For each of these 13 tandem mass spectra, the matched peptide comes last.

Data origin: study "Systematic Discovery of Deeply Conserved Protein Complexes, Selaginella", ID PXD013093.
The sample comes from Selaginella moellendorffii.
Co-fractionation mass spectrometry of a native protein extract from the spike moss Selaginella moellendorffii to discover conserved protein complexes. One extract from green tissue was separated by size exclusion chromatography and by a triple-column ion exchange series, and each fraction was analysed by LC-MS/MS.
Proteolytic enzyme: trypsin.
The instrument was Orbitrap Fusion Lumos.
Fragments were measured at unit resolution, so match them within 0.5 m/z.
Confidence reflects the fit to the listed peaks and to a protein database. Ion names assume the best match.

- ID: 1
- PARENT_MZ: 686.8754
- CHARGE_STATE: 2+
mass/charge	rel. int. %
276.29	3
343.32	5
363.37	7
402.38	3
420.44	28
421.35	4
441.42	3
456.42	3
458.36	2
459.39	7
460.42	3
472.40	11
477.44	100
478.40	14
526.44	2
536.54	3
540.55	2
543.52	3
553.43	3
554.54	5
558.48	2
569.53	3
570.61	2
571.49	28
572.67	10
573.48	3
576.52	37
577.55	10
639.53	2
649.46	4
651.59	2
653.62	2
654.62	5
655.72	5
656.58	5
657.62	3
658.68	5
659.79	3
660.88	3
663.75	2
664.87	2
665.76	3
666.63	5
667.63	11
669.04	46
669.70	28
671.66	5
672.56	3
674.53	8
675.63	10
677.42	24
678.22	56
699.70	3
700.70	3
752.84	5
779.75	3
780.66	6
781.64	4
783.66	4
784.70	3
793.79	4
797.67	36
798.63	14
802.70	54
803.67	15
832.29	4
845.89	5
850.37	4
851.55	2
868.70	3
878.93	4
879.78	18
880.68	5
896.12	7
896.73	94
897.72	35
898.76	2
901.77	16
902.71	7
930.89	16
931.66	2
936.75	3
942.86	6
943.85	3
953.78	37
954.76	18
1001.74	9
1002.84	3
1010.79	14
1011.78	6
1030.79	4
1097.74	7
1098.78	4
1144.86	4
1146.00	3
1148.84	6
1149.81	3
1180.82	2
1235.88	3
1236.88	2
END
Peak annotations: y2 +TR = 276.29, y3 +S = 363.37, y4 +G = 420.44, y5 +G = 477.44, y6 +V = 576.52, y8 +IL = 802.70, y9 +V = 901.77, y10 +E = 1030.79, y11 +N = 1144.86, b3 +DIN = 343.32, b4 +E = 472.40, b5 +V = 571.49, b7 +IL = 797.67, b8 +V = 896.73, b9 +G = 953.78, b10 +G = 1010.79, b11 +S = 1097.74, y4-H2O = 402.38, y5-H2O = 459.39, y6-H2O = 558.48, y7-H2O = 671.66, b5-H2O = 553.43, b5-NH3 = 554.54, b6-H2O = 666.63, b7-NH3 = 780.66, b8-NH3 = 879.78, b9-NH3 = 936.75, b12-H2O = 1180.82, a5 = 543.52, a6 = 656.58, precursor-H2O++ = 678.22, y4 iso1 = 421.35, y5 iso1 = 478.40, b5 iso1 = 572.67, y6 iso1 = 577.55, b7-NH3 iso1 = 781.64, b7 iso1 = 798.63, y8 iso1 = 803.67, b8-NH3 iso1 = 880.68, b8 iso1 = 897.72, y9 iso1 = 902.71, b9 iso1 = 954.76, b10 iso1 = 1011.78, b11 iso1 = 1098.78, y11 iso1 = 1146.00
Match: DINEVILVGGSTR - 99%
Formula: C58H101N17O21
Calculated mass: 1371.7358 Da
Precursor mass error: +0.3 ppm
Backbone bonds with an ion: 9 of 12
Precursor neutral mass: 1371.736 Da

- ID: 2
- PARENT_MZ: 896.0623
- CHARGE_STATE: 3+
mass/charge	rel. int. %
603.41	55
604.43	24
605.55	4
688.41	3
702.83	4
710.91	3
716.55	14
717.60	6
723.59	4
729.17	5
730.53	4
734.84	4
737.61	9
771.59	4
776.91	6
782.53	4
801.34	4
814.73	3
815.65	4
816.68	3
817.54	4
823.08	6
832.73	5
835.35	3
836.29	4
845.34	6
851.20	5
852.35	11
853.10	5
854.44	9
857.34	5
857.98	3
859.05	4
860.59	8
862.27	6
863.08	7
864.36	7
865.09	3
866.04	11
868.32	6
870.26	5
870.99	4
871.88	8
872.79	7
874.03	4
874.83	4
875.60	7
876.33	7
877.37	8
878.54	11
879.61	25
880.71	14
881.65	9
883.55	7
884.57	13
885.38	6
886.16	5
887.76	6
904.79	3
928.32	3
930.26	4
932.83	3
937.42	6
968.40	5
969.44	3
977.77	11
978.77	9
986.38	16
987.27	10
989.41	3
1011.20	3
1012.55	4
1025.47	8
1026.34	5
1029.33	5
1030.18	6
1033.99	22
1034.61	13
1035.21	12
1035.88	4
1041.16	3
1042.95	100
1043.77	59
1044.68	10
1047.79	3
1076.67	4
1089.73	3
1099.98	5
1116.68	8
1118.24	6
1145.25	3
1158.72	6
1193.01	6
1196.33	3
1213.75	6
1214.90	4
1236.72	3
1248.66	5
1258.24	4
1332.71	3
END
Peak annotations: y5 = 603.41, y6 +I = 716.55, y7 +Y = 879.61, y10 +GNY = 1213.75, b10 = 1116.68, b14++ = 737.61, b18++ = 986.38, b19++ +I = 1042.95, y5 iso1 = 604.43, y6 iso1 = 717.60, y7 iso1 = 880.71, y10 iso1 = 1214.90
Match: DPEETDKATESQAAGNYYIPSDER - 90%
Formula: C112H168N30O47
Calculated mass: 2685.1678 Da
Precursor mass error: -1.0 ppm
Backbone bonds with an ion: 5 of 23
From protein: Lipoxygenase (LOX6, D8SDE9)
Residues: 224-247
Organism: Selaginella moellendorffii
Precursor neutral mass: 2685.165 Da

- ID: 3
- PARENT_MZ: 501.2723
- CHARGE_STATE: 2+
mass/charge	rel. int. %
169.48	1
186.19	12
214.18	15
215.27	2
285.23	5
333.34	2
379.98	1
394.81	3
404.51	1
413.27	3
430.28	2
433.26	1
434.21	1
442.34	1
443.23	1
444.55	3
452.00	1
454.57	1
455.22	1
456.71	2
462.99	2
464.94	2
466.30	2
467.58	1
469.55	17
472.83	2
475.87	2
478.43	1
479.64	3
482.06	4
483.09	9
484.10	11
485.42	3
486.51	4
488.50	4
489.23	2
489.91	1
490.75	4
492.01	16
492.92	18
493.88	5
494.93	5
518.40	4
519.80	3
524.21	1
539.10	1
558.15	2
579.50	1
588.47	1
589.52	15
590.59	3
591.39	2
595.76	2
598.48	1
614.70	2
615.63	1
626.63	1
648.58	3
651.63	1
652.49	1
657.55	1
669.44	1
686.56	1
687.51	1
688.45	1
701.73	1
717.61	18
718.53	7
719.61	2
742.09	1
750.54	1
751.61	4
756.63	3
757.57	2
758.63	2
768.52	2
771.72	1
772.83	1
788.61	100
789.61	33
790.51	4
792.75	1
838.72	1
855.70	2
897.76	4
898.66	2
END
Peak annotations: y3 +SVK = 333.34, y5 +NA = 518.40, y6 +A = 589.52, y7 +Q = 717.61, y8 +A = 788.61, y8++ = 394.81, y9++ +V = 444.55, b2 +NV = 214.18, b3 +A = 285.23, b4 +Q = 413.27, b5 +A = 484.10, b8 +NAS = 756.63, b5-H2O = 466.30, a2 = 186.19, precursor-H2O++ = 492.01, y6 iso1 = 590.59, y7 iso1 = 718.53, y8 iso1 = 789.61
Match: NVAQANASVK - 99%
Formula: C41H72N14O15
Calculated mass: 1000.5302 Da
Precursor mass error: -0.1 ppm
Backbone bonds with an ion: 7 of 9
Precursor neutral mass: 1000.530 Da

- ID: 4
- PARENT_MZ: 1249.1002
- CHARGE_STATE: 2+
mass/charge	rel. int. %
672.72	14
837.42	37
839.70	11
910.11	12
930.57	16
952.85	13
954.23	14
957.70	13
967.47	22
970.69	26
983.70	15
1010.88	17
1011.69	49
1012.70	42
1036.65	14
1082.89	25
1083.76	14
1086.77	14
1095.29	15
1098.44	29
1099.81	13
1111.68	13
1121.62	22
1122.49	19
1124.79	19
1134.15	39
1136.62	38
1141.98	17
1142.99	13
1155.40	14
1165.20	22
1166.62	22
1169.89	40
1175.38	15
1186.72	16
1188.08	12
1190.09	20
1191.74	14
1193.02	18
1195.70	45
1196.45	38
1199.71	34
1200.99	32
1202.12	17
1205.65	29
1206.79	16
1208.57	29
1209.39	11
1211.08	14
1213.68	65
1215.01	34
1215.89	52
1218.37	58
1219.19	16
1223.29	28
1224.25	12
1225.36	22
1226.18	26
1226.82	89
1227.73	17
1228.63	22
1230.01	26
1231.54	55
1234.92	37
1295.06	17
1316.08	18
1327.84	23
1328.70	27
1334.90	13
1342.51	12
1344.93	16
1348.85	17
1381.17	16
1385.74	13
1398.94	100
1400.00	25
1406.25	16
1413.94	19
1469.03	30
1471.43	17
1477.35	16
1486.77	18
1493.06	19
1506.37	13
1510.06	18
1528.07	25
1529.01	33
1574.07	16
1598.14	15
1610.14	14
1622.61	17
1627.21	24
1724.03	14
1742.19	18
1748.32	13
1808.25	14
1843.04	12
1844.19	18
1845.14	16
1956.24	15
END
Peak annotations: y8 = 837.42, y10 +SS = 1011.69, y12 +SA = 1169.89, y13 +G = 1226.82, y14 +T = 1327.84, y15 +A = 1398.94, y16 +E = 1528.07, y18 +DV = 1742.19, y19 +T = 1843.04, y20 +L = 1956.24, b9 = 970.69, b10 +E = 1099.81, b13 +ATG = 1328.70, b15 +SA = 1486.77, b16 +S = 1574.07, y18-H2O = 1724.03, b9-H2O = 952.85, b15-H2O = 1469.03, y11 or b10-NH3 = 1082.89, y13 iso1 = 1227.73, y15 iso1 = 1400.00
Match: NVLNTLTDVEATGSASSSSTQADTK - 99%
Formula: C100H169N29O45
Calculated mass: 2496.1827 Da
Precursor mass error: +1.2 ppm
Backbone bonds with an ion: 11 of 24
Precursor neutral mass: 2496.186 Da

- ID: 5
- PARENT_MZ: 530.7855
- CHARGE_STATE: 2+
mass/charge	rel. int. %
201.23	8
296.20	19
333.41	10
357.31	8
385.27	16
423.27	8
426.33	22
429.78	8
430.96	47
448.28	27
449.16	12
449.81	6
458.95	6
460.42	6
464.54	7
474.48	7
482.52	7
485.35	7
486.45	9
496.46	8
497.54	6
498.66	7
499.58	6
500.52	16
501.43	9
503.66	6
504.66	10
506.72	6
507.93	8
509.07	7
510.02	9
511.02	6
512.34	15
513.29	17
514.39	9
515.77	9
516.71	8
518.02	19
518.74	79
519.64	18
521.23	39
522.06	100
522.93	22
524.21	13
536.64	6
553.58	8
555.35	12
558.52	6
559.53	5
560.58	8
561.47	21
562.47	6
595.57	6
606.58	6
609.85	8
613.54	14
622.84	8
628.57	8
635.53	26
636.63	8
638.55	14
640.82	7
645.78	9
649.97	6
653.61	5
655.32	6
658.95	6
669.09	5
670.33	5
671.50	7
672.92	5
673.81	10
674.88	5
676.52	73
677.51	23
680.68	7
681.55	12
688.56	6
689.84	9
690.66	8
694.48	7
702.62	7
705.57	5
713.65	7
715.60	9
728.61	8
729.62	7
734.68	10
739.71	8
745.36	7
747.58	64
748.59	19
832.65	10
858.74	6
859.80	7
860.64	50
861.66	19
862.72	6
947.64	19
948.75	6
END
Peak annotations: y3 +SAR = 333.41, y4 +D = 448.28, y5 +L = 561.47, y6 +D = 676.52, y7 +A = 747.58, y8 +L = 860.64, y8++ = 430.96, y9 +S = 947.64, b2 +LS = 201.23, b4 +LA = 385.27, b5 +D = 500.52, b6 +L = 613.54, b7 +D = 728.61, b5-H2O = 482.52, b6-H2O = 595.57, precursor-H2O++ = 522.06, y5 iso1 = 562.47, y6 iso1 = 677.51, y7 iso1 = 748.59, y8 iso1 = 861.66, y9 iso1 = 948.75
Match: LSLADLDSAR - 99%
Formula: C44H77N13O17
Calculated mass: 1059.5560 Da
Precursor mass error: +0.4 ppm
Backbone bonds with an ion: 7 of 9
From protein: VHS domain-containing protein (SELMODRAFT_269934, D8TA87)
Residues: 99-108
Organism: Selaginella moellendorffii
Precursor neutral mass: 1059.556 Da

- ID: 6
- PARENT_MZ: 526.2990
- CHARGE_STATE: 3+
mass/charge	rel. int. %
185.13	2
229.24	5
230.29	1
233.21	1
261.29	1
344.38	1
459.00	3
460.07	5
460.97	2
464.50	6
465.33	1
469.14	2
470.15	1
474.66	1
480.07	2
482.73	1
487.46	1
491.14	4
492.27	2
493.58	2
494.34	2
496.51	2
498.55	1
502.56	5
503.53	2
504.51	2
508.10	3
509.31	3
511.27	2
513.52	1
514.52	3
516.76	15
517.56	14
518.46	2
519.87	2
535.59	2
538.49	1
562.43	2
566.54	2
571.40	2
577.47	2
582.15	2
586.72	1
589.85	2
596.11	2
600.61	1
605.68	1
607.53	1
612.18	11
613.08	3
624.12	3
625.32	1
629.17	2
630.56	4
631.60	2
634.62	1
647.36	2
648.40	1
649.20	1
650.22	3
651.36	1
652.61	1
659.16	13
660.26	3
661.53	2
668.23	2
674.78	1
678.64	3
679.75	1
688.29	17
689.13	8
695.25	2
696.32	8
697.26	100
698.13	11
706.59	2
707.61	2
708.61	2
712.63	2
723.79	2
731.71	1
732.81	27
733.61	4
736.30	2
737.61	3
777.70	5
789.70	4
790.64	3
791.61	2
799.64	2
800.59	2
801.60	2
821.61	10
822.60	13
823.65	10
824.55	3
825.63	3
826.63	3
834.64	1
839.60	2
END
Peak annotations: y9++ = 562.43, y10++ +V = 612.18, y12++ +GL = 697.26, y13++ +A = 732.81, b2 +LA = 185.13
Match: LAGLVHDQLQDLVR - 99%
Formula: C69H117N21O21
Calculated mass: 1575.8733 Da
Precursor mass error: +1.2 ppm
Backbone bonds with an ion: 4 of 13
Precursor neutral mass: 1575.875 Da

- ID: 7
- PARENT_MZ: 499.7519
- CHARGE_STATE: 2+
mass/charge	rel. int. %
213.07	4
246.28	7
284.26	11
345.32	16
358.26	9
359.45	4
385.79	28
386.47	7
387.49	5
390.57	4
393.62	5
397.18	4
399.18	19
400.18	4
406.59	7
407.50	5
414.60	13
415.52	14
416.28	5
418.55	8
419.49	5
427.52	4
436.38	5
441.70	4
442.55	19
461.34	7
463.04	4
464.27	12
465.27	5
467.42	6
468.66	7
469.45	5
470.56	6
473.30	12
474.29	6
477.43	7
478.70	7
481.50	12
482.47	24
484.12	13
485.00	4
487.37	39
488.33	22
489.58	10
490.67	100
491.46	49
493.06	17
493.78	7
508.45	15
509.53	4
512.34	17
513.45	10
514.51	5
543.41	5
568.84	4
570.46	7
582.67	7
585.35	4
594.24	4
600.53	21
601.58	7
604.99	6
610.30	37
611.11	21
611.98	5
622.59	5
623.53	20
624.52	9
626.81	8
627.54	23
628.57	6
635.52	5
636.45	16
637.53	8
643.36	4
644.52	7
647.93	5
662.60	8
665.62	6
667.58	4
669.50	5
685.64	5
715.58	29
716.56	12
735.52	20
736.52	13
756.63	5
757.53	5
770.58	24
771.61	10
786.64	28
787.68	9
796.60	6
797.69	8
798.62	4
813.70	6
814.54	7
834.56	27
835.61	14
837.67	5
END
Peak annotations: y4 = 487.37, y5 +I = 600.53, y6 +D = 715.58, y7 +A = 786.64, y8++ +P = 442.55, b3 +DPA = 284.26, b4 +D = 399.18, b5 +I = 512.34, b8-H2O = 834.56, precursor-H2O++ = 490.67, b4 iso1 = 400.18, y5 iso1 = 601.58, y6 iso1 = 716.56, y7 iso1 = 787.68, b8-H2O iso1 = 835.61
Match: DPADIPWGK - 99%
Formula: C46H67N11O14
Calculated mass: 997.4869 Da
Precursor mass error: +2.4 ppm
Backbone bonds with an ion: 5 of 8
Precursor neutral mass: 997.489 Da

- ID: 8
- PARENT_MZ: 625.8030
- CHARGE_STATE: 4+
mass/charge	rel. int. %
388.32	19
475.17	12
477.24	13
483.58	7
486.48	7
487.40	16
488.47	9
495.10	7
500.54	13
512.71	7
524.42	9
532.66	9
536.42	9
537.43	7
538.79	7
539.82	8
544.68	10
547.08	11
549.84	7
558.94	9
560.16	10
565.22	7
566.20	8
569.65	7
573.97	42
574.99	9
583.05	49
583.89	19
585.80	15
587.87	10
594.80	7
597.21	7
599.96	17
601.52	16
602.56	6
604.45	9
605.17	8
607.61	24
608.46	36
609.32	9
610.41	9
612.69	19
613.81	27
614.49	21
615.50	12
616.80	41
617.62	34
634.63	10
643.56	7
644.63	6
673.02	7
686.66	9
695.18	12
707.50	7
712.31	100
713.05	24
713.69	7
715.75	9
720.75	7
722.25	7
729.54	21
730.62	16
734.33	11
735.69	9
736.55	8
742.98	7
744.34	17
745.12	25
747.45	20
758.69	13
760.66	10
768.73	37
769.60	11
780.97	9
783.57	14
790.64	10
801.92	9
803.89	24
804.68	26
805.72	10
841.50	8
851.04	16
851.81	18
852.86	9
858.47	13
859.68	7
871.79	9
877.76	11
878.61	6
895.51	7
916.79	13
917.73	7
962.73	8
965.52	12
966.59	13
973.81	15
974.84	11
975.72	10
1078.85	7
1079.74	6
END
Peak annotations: y10++ = 573.97, y12++ +YL = 712.31, y13++ +I = 768.73, y14++ +A = 803.89, y15++ +F = 877.76
Match: DGPSNEFFAIYLVHPDGSELHR - 90%
Formula: C113H162N30O35
Calculated mass: 2499.1819 Da
Precursor mass error: +0.4 ppm
Backbone bonds with an ion: 5 of 21
From protein: Dipeptidylpeptidase IV N-terminal domain-containing protein (SELMODRAFT_121622, D8SPD4)
Residues: 534-555
Organism: Selaginella moellendorffii
Precursor neutral mass: 2499.183 Da

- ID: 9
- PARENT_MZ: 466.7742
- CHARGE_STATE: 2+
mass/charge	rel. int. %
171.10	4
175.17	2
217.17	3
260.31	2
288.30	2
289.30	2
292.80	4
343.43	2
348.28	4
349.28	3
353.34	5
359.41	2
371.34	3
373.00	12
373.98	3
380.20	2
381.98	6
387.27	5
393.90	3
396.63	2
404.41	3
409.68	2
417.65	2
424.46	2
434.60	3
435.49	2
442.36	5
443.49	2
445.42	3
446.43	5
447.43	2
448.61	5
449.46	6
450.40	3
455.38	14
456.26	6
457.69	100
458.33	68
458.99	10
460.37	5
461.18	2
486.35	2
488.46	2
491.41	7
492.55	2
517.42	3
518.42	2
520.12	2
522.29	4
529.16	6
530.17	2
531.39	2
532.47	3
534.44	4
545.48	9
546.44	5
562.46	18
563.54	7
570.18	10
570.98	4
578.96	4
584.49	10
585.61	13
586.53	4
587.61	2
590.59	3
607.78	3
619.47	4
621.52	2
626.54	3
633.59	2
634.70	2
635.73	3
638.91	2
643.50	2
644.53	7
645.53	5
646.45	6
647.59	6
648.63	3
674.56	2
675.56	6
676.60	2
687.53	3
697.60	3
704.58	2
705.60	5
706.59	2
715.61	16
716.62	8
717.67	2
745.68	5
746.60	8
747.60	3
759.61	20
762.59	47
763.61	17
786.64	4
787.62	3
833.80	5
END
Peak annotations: y2 +IK = 260.31, y4 +GS = 404.41, y5 +S = 491.41, y6 +A = 562.46, y7 +L = 675.56, y8 +S = 762.59, b4 = 371.34, b5 +A = 442.36, b9 = 786.64, y6-NH3 = 545.48, y8-H2O++ = 373.00, b4-H2O = 353.34, b5-H2O = 424.46, precursor-H2O++ = 457.69, b5 iso1 = 443.49, y5 iso1 = 492.55, y6 iso1 = 563.54, y7 iso1 = 676.60, y8 iso1 = 763.61
Match: VASLASGSIK - 99%
Formula: C40H73N11O14
Calculated mass: 931.5338 Da
Precursor mass error: +0.0 ppm
Backbone bonds with an ion: 7 of 9
Precursor neutral mass: 931.534 Da

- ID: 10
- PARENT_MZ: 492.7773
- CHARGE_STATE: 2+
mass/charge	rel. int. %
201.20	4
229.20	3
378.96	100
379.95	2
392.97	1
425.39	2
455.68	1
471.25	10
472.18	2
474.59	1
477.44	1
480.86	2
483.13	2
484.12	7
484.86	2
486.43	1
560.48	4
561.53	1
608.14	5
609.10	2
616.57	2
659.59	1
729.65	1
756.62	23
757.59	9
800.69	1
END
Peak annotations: y5 = 560.48, y7 +PV = 756.62, y7++ = 378.96, b2 +DI = 229.20, b4 +PV = 425.39, a2 = 201.20, precursor-H2O++ = 484.12, y5 iso1 = 561.53, y7 iso1 = 757.59
Match: DIPVASLNR - 90%
Formula: C42H73N13O14
Calculated mass: 983.5400 Da
Precursor mass error: +0.1 ppm
Backbone bonds with an ion: 2 of 8
Precursor neutral mass: 983.540 Da

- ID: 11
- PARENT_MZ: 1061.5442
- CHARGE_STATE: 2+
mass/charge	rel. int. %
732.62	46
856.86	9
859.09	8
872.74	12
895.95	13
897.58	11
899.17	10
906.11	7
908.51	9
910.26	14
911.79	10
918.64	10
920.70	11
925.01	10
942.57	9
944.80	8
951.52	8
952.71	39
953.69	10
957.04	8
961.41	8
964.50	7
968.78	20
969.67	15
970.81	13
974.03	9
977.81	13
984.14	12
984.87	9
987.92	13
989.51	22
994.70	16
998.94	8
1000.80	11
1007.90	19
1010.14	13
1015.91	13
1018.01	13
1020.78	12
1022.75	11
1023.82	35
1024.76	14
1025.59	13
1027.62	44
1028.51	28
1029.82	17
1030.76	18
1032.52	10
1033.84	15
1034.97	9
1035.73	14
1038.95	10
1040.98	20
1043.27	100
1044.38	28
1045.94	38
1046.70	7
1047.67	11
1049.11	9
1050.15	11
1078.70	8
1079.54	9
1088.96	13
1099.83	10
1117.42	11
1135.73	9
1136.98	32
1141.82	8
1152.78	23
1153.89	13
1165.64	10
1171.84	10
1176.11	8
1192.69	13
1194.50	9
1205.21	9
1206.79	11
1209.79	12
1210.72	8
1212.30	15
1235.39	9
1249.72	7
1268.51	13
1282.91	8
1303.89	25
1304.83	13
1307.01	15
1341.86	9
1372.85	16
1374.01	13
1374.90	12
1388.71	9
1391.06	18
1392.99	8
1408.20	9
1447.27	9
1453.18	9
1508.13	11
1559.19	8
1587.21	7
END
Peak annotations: y6 = 732.62, y8 +GY = 952.71, y9 +A = 1023.82, y10 +L = 1136.98, y12 +GI = 1307.01, y14 +SN = 1508.13, b11 = 1099.83, b16 = 1587.21, a16 = 1559.19, y8 iso1 = 953.69, y9 iso1 = 1024.76
Match: GLEDSISNGILAGYPVVDFR - 99%
Formula: C95H148N24O31
Calculated mass: 2121.0742 Da
Precursor mass error: -0.2 ppm
Backbone bonds with an ion: 7 of 19
Precursor neutral mass: 2121.074 Da

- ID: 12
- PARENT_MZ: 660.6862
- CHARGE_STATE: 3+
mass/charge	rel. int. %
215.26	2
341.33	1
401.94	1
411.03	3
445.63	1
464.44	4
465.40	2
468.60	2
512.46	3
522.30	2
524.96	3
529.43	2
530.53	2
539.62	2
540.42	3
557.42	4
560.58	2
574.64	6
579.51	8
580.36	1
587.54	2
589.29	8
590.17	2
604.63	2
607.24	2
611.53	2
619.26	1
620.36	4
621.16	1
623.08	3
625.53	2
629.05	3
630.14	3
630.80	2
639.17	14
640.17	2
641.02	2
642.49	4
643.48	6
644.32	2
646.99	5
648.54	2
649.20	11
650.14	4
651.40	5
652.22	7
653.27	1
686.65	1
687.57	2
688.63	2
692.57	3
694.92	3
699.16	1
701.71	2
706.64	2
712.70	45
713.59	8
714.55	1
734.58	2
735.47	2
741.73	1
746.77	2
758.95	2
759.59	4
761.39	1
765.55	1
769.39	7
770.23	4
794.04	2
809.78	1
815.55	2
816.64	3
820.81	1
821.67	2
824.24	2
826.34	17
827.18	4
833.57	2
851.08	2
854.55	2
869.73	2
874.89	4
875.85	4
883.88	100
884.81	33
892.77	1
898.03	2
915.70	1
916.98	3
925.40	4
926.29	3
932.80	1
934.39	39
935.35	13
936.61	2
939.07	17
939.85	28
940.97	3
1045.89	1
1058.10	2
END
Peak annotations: y4 = 464.44, y5 +D = 579.51, y9++ = 524.96, y10++ +V = 574.64, y11++ +E = 639.17, y12++ +F = 712.70, y14++ +NL = 826.34, y15++ +D = 883.88, y16++ +T = 934.39, b5 = 557.42, b12++ = 701.71, b7-H2O = 815.55, y5 iso1 = 580.36
Match: LTDNLFEVIDKLDFAAR - 99%
Formula: C90H142N22O28
Calculated mass: 1979.0364 Da
Precursor mass error: +0.2 ppm
Backbone bonds with an ion: 9 of 16
From protein: Oxygen-evolving enhancer protein 3 (SELMODRAFT_106248, D8S1M9)
Residues: 124-140
Organism: Selaginella moellendorffii
Precursor neutral mass: 1979.037 Da

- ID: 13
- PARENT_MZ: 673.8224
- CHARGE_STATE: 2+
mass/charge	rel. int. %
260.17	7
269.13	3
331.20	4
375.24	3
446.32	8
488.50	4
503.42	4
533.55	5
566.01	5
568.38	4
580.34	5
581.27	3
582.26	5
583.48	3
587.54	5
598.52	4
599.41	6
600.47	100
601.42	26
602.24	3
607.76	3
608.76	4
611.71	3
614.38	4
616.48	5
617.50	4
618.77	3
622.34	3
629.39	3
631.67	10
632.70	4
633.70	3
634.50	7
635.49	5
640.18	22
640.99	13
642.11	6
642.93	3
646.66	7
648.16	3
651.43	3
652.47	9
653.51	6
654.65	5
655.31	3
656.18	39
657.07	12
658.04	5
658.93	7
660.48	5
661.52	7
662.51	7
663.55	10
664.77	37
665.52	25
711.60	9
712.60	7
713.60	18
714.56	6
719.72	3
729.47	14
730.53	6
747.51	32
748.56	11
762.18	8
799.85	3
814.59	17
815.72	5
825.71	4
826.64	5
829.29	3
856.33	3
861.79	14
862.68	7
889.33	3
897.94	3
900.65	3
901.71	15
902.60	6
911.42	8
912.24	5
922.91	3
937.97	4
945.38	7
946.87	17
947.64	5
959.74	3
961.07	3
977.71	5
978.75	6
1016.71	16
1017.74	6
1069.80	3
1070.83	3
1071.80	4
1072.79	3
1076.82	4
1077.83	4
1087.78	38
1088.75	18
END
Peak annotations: y4 = 503.42, y5 +P = 600.47, y6 +L = 713.60, y7 +T = 814.59, y8 +S = 901.71, y9 +D = 1016.71, y10 +A = 1087.78, b4 = 446.32, b6 +ST = 634.50, b7 +L = 747.51, y10-H2O = 1069.80, b6-H2O = 616.48, b7-H2O = 729.47, b8-H2O = 826.64, precursor-H2O++ = 664.77, y5 iso1 = 601.42, y6 iso1 = 714.56, b7 iso1 = 748.56, y7 iso1 = 815.72, y8 iso1 = 902.60, y9 iso1 = 1017.74, y10-H2O iso1 = 1070.83, y10 iso1 = 1088.75
Match: MQADSTLPEAQR - 99%
Formula: C54H91N17O21S
Calculated mass: 1345.6296 Da
Precursor mass error: +0.5 ppm
Backbone bonds with an ion: 7 of 11
Precursor neutral mass: 1345.630 Da